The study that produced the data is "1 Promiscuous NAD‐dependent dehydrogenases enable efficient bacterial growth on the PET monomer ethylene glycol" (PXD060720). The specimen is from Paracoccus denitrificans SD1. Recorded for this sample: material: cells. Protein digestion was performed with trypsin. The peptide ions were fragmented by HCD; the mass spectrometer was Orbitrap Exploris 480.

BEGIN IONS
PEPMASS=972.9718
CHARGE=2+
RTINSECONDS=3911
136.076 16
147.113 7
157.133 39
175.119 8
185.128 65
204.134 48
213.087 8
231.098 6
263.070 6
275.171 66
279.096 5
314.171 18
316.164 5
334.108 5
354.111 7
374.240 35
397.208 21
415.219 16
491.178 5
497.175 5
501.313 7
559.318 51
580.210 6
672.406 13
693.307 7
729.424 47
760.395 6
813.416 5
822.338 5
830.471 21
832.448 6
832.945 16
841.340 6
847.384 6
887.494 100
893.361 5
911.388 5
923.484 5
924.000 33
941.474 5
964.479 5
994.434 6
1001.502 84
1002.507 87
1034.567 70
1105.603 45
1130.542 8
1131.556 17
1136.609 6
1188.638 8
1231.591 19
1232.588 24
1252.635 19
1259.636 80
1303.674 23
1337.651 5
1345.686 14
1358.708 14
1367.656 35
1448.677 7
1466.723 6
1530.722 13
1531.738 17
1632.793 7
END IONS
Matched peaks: Y immonium at 136.08, y1 at 147.11, a2 at 157.13, b2 at 185.13, y2 at 204.13, ET-H2O internal at 213.09, ET internal at 231.10, DM(ox) internal at 263.07, y3 at 275.17, YD internal at 279.10, b3 at 314.17, DM(ox)A internal at 334.11, y4 at 374.24, b4-H2O at 397.21, b4 at 415.22, y6 at 559.32, y7 at 672.41, b6 at 693.31, y8 at 729.42, b7-H2O at 822.34, y9 at 830.47, b8-CH4SO at 847.38, y10 at 887.49, b8-H2O at 893.36, b8 at 911.39, y11 at 1034.57, y12 at 1105.60, y13-CH4SO at 1188.64, y13 at 1252.64, y14 at 1367.66, y15-CH4SO at 1466.72, y15 at 1530.72
Candidates, best first:
1) ALETYDM(ox)AFGTGLGQVAGK [confident]
PTMs: oxidation on M7 | Chemical formula: C85H133N21O29S | Calculated mass: 1943.9299 Da | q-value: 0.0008 | Measured neutral mass: 1943.929 Da